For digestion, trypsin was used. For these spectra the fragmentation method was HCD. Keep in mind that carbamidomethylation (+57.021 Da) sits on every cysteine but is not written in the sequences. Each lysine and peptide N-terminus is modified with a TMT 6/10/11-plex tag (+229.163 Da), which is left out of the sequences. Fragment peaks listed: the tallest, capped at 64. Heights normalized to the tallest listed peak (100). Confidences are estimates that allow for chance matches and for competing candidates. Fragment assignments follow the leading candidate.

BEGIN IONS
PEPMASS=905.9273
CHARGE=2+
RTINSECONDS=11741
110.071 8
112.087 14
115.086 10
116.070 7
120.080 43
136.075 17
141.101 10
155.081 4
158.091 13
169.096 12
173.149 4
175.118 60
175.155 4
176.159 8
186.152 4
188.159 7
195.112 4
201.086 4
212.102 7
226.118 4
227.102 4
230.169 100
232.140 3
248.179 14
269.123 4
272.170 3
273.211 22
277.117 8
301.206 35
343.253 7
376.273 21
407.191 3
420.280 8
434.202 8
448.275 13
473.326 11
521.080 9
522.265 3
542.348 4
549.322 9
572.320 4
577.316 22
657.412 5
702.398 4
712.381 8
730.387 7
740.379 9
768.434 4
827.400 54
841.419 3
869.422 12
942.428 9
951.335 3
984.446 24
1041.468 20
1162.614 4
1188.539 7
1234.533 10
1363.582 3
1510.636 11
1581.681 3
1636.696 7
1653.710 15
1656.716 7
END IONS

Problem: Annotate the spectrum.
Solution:
175.12 y1 +R
522.27 y4 +AFE
827.40 y7 +GFT
942.43 y8 +D
1234.53 y10 +YE
1363.58 y11 +E
1510.64 y12 +F
301.21 b1 +A
448.28 b2 +F
577.32 b3 +E
740.38 b4 +Y
869.42 b5 +E
984.45 b6 +D
1041.47 b7 +G
1188.54 b8 +F
158.09 y1-NH3
434.20 y3-NH3
273.21 a1
420.28 a2
549.32 a3
712.38 a4
277.12 int. FE
112.09 R-NH3 immonium
120.08 F immonium
136.08 Y immonium
230.17 whole tag

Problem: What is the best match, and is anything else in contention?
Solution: AFEYEDGFTAFER
Conf.: 99%
Close rivals: -

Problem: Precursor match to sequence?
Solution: The expected m/z is 905.9279, making the error -0.7 ppm.